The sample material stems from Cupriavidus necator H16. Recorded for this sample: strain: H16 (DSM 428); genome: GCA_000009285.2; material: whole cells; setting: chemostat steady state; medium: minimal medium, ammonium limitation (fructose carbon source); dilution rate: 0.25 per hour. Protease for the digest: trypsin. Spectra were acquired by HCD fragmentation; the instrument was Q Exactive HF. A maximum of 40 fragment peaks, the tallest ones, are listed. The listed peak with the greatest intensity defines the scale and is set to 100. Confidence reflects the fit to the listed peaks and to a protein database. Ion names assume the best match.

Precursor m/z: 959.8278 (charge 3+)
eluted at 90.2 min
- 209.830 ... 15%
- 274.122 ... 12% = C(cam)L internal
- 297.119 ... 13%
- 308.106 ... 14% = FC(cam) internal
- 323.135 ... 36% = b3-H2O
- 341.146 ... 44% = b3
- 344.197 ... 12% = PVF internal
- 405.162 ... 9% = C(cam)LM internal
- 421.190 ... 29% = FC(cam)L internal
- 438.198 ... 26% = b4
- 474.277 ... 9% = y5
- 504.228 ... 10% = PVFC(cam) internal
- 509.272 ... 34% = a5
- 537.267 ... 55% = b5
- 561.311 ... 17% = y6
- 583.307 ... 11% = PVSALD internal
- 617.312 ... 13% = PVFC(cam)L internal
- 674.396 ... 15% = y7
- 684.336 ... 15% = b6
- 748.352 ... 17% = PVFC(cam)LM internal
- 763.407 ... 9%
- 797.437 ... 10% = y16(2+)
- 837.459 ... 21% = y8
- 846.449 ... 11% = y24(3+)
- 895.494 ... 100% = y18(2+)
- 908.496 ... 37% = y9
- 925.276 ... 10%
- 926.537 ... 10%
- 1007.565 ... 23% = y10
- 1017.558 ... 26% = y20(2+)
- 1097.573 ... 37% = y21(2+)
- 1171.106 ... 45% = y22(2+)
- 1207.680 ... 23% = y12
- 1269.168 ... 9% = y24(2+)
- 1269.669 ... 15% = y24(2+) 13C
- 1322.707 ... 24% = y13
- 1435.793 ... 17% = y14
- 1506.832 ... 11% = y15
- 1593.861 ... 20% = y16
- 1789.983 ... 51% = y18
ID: (pyro)-QTQPVFC(cam)LMPVSALDSLVAYLSGGGRK (firm, 99%)
Mass error: +1.8 ppm | Bond coverage: 17 of 26 | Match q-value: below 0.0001 | Protein: Molybdenum cofactor guanylyltransferase (mobA, Q0K8K6) | Position in protein: 137-163 | Organism: Cupriavidus necator | Neutral mass: 2876.462 Da | Residues whose order the peaks leave open: Q1-Q3, L8-M9, P10-V11, S16-L17, G23-K27